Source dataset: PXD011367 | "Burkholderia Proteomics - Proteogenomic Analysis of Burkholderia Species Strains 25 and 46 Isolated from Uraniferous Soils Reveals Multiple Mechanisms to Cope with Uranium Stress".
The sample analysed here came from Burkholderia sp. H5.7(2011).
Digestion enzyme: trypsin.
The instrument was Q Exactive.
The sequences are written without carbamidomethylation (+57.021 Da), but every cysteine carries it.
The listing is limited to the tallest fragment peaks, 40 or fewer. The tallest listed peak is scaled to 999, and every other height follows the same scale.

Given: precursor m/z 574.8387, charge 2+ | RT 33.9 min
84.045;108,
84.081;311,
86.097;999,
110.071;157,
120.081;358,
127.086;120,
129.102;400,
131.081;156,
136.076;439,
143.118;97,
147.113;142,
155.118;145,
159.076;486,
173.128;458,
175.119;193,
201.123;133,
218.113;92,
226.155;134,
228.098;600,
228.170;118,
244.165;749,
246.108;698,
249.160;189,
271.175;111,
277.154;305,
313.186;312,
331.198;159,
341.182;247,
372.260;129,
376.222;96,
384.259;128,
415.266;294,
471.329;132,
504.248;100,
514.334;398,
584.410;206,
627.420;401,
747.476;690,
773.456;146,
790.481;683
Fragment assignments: y(1) = 147.113, y(2) = 244.165, y(3) = 415.266, y(4) = 514.334, y(5) = 627.420, y(6) = 790.481, b(2) = 159.076, b(3) = 246.108, y(1)-H2O = 129.102, y(2)-H2O = 226.155, y(6)-NH3 = 773.456, b(3)-H2O = 228.098, b(4)-H2O = 341.182, b(5)-H2O = 504.248, a(2) = 131.081, a(3) = 218.113, internal SI-CO = 173.128, internal SI = 201.123, internal IY-CO = 249.160, internal VK[Carbamyl] = 271.175, internal IY = 277.154, internal YIV = 376.222, internal IVK[Carbamyl] = 384.259, Imm-K-NH3 = 84.081, Imm-L/I = 86.097, Imm-Y = 136.076
Top candidate: TGSIYIVK[Carbamyl]PK (confidence 90%)
Modified residues: carbamylation on K8
Molecular formula: C53H89N13O15
Calculated monoisotopic mass: 1147.6601 Da
Precursor mass error: +2.4 ppm
Bonds covered: 8 of 9